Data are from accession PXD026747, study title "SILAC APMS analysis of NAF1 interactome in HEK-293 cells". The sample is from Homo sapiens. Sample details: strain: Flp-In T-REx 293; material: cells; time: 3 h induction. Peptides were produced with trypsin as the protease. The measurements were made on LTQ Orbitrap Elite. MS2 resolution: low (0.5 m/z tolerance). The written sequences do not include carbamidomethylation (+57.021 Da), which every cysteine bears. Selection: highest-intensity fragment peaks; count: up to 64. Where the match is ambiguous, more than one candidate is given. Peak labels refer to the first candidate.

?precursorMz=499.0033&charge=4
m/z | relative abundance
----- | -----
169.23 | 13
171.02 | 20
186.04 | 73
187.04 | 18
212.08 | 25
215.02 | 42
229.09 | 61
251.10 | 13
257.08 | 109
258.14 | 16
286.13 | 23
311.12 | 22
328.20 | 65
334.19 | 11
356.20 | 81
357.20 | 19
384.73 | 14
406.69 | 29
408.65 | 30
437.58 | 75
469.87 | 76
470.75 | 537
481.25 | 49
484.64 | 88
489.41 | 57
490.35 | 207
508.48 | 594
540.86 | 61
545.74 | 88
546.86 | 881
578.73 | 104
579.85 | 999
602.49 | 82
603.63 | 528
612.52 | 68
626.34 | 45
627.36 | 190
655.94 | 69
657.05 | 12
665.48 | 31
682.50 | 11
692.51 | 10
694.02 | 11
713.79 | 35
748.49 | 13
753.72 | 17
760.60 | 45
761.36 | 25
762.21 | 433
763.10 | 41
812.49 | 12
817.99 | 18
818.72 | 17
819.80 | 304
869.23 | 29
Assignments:
579.85 y16+++
546.86 y15+++
508.48 y14+++
470.75 b11++
603.63 b13++ or y17+++
762.21 y14++
819.80 y15++
627.36 y18+++
257.08 b4
356.20 b5
186.04 b3
655.94 y12++
328.20 a5
869.23 y16++
357.20 b5 isotope
Peptide: GGAAVDPDSGLEHSAHVLEK[Label:2H(4)]
P(correct): 0.99
Modifications: a SILAC label on K20; Chemical formula: C84H129[2H]4N25O31; Precursor error: -0.5 ppm; Matched intensity: 75%; Backbone bonds with an ion: 7 of 19; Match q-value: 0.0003; Neutral mass: 1991.984 Da; Order not fixed by the main ion series: P7-D8, S9-L11, E12-K20